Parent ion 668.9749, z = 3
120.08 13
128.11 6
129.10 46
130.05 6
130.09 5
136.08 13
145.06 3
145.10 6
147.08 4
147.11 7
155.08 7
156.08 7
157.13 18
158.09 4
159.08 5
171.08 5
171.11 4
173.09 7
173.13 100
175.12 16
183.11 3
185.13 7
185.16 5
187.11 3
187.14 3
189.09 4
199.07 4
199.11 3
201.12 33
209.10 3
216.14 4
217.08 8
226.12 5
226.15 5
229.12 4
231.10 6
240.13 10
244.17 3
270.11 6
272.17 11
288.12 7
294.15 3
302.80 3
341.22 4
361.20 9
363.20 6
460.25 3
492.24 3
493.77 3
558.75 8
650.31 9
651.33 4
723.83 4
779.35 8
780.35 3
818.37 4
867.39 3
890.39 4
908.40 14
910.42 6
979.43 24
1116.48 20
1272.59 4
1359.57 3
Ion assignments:
175.12: y1
363.20: y3
492.24: y4
650.31: y6
779.35: y7
908.40: y8
979.43: y9
1116.48: y10
558.75: y10²⁺
1272.59: y12
723.83: y14²⁺
867.39: y17²⁺
201.12: b2
158.09: y1-NH3
890.39: y8-H2O
183.11: b2-H2O
173.13: a2
244.17: a3
145.06: internal-SG
145.10: internal-AT-CO
155.08: internal-AT-H2O
157.13: internal-IA-CO
159.08: internal-AS
171.08: internal-ST-H2O
173.09: internal-AT
185.13: internal-IA
189.09: internal-ST
199.07: internal-TD-H2O
209.10: internal-HA
217.08: internal-TD
270.11: internal-ATD-H2O
288.12: internal-ATD
294.15: internal-GVH
Sequences that fit:
1. SIATDASSGVHAEESAESTR - 99%
Formula: C79H129N25O36; Mass error: -0.2 ppm; Matched intensity: 63%; Cleavages seen: 12 of 19; Protein: Protein phosphatase 2C homolog C10F6.17c (ALT_8436, A0AAN4PQW2); Protein positions: 41-60; Observed mass: 2003.903 Da; Stretches of unproven order: S1-I2, T4-A6, G9-V10, S15-A16, S18-T19

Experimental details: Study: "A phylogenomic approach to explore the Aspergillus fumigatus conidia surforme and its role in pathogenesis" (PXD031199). The sample: material: conidial surface peptides (trypsin shaving); medium: potato dextrose agar. Protein cleavage by trypsin. Instrument for these spectra: Q Exactive HF.